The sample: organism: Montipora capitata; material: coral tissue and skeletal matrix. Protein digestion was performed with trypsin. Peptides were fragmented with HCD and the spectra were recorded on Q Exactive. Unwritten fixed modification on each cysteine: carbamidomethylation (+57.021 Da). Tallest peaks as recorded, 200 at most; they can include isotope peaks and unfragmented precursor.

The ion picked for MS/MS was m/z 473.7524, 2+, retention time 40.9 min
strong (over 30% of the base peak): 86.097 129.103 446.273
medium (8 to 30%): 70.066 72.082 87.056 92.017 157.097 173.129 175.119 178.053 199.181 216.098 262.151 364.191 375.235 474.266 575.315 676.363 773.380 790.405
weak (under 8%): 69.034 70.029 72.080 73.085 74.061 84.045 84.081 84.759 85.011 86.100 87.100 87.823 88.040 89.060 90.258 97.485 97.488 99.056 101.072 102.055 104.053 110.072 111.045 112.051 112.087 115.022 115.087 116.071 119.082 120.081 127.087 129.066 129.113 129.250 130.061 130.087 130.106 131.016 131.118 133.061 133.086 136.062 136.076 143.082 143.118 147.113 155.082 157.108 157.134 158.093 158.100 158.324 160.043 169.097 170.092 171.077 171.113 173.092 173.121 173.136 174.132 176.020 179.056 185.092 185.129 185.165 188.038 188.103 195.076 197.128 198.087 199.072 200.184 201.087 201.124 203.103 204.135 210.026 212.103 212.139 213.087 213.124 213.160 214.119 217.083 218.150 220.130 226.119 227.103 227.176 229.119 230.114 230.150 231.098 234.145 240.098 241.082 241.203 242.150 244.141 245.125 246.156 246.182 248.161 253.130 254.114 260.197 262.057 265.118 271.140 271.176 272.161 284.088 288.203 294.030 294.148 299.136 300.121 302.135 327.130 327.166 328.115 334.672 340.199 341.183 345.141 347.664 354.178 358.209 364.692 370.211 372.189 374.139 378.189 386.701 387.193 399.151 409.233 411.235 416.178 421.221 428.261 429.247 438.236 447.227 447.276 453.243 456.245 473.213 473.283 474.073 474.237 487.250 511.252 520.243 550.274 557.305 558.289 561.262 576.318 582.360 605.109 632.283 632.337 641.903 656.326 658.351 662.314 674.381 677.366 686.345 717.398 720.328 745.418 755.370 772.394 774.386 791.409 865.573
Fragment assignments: 175.119 y1, 262.151 y2, 375.235 y3, 446.273 y4, 575.315 y5, 676.363 y6, 790.405 y7, 157.097 b2, 271.140 b3, 372.189 b4, 157.108 y1-H2O, 158.093 y1-NH3, 244.141 y2-H2O, 245.125 y2-NH3, 358.209 y3-NH3, 428.261 y4-H2O, 429.247 y4-NH3, 557.305 y5-H2O, 558.289 y5-NH3, 658.351 y6-H2O, 773.380 y7-NH3, 386.701 y7-H2O^2+, 387.193 y7-NH3^2+, 253.130 b3-H2O, 254.114 b3-NH3, 354.178 b4-H2O, 129.103 a2, 157.134 internal AL-CO, 173.092 internal EA-CO, 173.129 internal LS-CO, 185.129 internal AL, 188.103 internal NT-CO, 198.087 internal NT-H2O, 201.087 internal EA, 201.124 internal LS, 203.103 internal TE-CO, 213.087 internal TE-H2O, 214.119 internal VN, 216.098 internal NT, 231.098 internal TE, 272.161 internal ALS, 302.135 internal TEA, 327.130 internal NTE-H2O, 345.141 internal NTE, 416.178 internal NTEA, 72.082 immonium V, 74.061 immonium T, 84.045 immonium E-H2O, 86.097 immonium L/I, 87.056 immonium N, 102.055 immonium E, 112.087 immonium R-NH3, 129.113 immonium R, 73.085 immonium V iso1, 87.100 immonium L/I iso1, 174.132 internal LS-CO iso1, 447.276 y4 iso1, 576.318 y5 iso1, 677.366 y6 iso1, 774.386 y7-NH3 iso1, 791.409 y7 iso1
Candidate: GVNTEALSR (99%)
Monoisotopic mass: 945.4880 Da; Precursor mass error: +2.4 ppm; Bonds covered: 7 of 8; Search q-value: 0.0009